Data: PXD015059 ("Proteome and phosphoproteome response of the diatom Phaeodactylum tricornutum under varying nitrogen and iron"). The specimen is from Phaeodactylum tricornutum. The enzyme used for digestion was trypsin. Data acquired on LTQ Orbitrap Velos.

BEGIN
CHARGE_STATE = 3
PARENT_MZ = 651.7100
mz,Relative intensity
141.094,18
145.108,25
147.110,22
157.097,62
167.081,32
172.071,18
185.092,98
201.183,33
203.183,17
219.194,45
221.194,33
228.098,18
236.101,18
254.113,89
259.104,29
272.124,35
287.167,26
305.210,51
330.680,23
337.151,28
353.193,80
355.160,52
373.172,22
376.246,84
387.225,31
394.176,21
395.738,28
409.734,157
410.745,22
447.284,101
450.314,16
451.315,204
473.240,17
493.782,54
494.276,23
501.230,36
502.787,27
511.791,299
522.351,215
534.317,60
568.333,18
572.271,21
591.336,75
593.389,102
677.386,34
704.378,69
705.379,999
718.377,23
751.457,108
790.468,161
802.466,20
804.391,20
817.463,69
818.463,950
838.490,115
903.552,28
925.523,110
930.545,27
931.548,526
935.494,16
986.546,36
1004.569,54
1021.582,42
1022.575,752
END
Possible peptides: {"(itraq8)-AASGNIIPSSTGAAK(itraq8)": 0.99}
Formula: C70[13C]14H145N23[15N]2O27
Monoisotopic mass: 1952.1152 Da
Share of listed intensity explained: 83%
Cleavages seen: 13 of 14
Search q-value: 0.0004
Source protein: Glyceraldehyde-3-phosphate dehydrogenase (GapC1, Q9M7R4)
Observed mass: 1952.108 Da
Fragment assignments: b(5) at 705.379, b(6) at 818.463, y(8) at 1022.575, b(7) at 931.548, y(8)++ at 511.791, y(2) at 522.351, y(1) at 451.315, a(6) at 790.468, y(6) at 838.490, y(7) at 925.523, y(5) at 751.457, y(3) at 593.389, b(2) at 447.284, int(PS) at 185.092, int(PSS-H2O) at 254.113, b(1) at 376.246, b(4) at 591.336, int(PS-CO) at 157.097, b(3) at 534.317, y(8)-H2O at 1004.569, whole tag at 305.210, int(PSSTGA) at 501.230, int(PSS) at 272.124, a(5) at 677.386, int(PS-H2O) at 167.081, int(SGN) at 259.104, a(7) at 903.552, y(8)-H2O++ at 502.787, y(6)-H2O++ at 410.745, int(PSST) at 373.172, int(GN) at 172.071, y(9)++ at 568.333